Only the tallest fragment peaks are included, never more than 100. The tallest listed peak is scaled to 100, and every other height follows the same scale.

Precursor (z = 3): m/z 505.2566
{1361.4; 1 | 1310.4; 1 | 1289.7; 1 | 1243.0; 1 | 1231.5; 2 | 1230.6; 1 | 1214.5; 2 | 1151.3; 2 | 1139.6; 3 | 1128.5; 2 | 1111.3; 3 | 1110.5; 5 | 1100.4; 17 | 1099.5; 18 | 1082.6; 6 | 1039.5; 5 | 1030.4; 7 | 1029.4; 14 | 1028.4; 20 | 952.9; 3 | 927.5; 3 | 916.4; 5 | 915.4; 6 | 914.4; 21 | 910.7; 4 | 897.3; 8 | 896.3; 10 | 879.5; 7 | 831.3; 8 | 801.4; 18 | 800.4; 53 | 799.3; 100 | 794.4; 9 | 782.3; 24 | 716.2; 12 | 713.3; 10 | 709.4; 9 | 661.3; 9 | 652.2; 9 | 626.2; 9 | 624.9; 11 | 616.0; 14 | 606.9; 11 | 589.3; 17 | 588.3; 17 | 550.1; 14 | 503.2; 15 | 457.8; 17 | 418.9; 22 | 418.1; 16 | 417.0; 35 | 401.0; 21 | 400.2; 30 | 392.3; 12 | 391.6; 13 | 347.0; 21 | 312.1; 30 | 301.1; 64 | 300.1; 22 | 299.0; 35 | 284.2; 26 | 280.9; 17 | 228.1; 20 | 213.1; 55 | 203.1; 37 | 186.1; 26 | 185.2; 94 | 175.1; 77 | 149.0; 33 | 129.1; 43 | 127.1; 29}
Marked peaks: 175.1 y1 +R | 312.1 y2 +H | 588.3 y4 +YL | 799.3 y6 +PN | 400.2 y6++ | 914.4 y7 +D | 457.8 y7++ | 1028.4 y8 +N | 1099.5 y9 +A | 550.1 y9++ | 1230.6 y10 +M | 616.0 y10++ | 213.1 b2 +VL | 284.2 b3 +A | 301.1 b6++ +MAN | 1082.6 y9-NH3 | 606.9 y10-H2O++ | 661.3 b12-H2O++ | 185.2 a2 | 800.4 y6 M+1 | 915.4 y7 M+1 | 1029.4 y8 M+1
Top hit: VLAMANDPNYLHR
Probability correct: 0.99
Mass error: -1.8 ppm
Share of listed intensity explained: 52%
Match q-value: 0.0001
Observed mass: 1512.748 Da
Stretches of unproven order: V1-L2, P8-N9, Y10-L11

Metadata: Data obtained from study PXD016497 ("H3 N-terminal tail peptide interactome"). Source species: Xenopus laevis. Sample conditions: material: egg extract; extract: biotinylated H3.3 N-terminal tail peptide pull-down, streptavidin beads. Enzyme: trypsin. These are HCD spectra acquired on Orbitrap Fusion. Fragment masses are of low resolution, good to about 0.5 m/z.